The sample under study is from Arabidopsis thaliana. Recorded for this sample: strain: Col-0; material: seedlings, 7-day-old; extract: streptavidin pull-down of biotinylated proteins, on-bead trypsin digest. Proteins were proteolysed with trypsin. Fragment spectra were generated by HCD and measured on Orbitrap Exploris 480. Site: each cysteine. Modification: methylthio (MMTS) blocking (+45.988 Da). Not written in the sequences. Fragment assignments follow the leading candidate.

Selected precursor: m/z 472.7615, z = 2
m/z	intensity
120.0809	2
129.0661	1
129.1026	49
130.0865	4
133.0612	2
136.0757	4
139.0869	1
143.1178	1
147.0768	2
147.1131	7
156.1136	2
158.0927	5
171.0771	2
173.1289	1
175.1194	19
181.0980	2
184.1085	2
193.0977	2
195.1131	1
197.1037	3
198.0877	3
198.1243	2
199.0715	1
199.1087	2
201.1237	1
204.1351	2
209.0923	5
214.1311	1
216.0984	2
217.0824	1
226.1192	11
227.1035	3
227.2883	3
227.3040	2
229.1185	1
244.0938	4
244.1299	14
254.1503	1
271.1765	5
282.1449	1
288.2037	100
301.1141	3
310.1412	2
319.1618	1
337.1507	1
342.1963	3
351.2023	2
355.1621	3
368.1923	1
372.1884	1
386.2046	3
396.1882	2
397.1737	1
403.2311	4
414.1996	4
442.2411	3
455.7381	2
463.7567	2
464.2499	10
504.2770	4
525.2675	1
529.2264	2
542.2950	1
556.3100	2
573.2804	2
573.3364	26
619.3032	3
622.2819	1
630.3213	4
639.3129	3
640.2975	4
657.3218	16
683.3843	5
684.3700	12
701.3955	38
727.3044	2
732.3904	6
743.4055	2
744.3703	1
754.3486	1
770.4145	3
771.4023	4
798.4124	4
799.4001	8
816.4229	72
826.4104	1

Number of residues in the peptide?
Number of residues: 8.

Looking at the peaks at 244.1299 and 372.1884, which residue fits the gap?
Peak-to-peak difference 128.0585; matches glutamine (Q), residue mass 128.0586.

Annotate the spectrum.
y(1)-NH3 = 158.09 | y(1) = 175.12 | int(VE-CO) = 201.12 | int(DQ-CO) = 216.10 | b(2)-H2O = 226.12 | b(2)-NH3 = 227.10 | int(VE) = 229.12 | int(DQ) = 244.09 | b(2) = 244.13 | int(DQG) = 301.11 | y(6)-H2O++ = 342.20 | y(6)++ = 351.20 | b(3)-NH3 = 355.16 | b(3) = 372.19 | y(3)-NH3 = 386.20 | y(3) = 403.23 | int(DQGL) = 414.20 | parent-H2O++ = 463.76 | parent-NH3++ = 464.25 | b(5)-NH3 = 525.27 | b(5) = 542.30 | y(5)-NH3 = 556.31 | y(5) = 573.34 | y(6)-H2O = 683.38 | y(6)-NH3 = 684.37 | y(6) = 701.40 | y(7)-H2O = 798.41 | y(7)-NH3 = 799.40 | y(7) = 816.42

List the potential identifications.
KDQGLVER
Reliability: high, 99%
Also possible: none